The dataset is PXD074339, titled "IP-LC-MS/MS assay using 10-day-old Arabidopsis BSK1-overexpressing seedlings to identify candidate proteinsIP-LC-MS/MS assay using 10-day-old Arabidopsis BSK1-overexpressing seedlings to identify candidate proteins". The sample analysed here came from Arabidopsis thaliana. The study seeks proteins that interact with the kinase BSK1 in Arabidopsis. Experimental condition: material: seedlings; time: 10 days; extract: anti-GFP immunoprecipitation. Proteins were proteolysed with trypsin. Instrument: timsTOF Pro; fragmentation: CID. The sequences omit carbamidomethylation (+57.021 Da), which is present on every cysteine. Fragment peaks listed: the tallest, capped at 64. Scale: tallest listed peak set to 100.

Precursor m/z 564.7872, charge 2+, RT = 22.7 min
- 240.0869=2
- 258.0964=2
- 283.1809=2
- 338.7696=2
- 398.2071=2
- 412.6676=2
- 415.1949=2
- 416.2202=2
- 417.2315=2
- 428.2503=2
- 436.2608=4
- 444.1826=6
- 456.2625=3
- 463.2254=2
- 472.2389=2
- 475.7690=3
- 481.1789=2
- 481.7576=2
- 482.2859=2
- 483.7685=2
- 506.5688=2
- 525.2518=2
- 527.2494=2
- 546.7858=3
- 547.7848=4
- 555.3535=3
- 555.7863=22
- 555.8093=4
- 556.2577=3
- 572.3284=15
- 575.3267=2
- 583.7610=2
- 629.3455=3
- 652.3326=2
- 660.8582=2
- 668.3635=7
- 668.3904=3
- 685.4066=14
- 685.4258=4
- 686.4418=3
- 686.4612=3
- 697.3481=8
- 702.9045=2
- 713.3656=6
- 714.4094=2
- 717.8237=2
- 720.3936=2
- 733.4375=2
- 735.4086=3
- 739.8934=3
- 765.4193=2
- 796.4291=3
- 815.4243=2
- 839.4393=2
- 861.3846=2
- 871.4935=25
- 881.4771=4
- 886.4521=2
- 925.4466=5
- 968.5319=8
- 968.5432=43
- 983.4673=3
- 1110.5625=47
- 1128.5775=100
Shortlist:
1) CPWLRPDGK (confidence 0.99)
Mods: only the fixed ones
Monoisotopic mass: 1127.5546 Da
Error: +4.6 ppm
Bond coverage: 6 of 8
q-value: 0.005
Precursor neutral mass: 1127.560 Da
Termini: one end was not made by the enzyme
Residues whose order the peaks leave open: P6-D7, G8-K9
Peak annotations:
precursor 1128.5775
y7 871.4935
precursor-H2O++ 555.7863
y5 572.3284
y6 685.4066
y8 968.5319
b3 444.1826
b5 713.3656
b7 925.4466
y6-NH3 668.3904
y8-H2O++ 475.7690
internal-PWLRPD 765.4193
y4 416.2202
y4-H2O 398.2071
b2-H2O 240.0869
b7++ 463.2254
b2 258.0964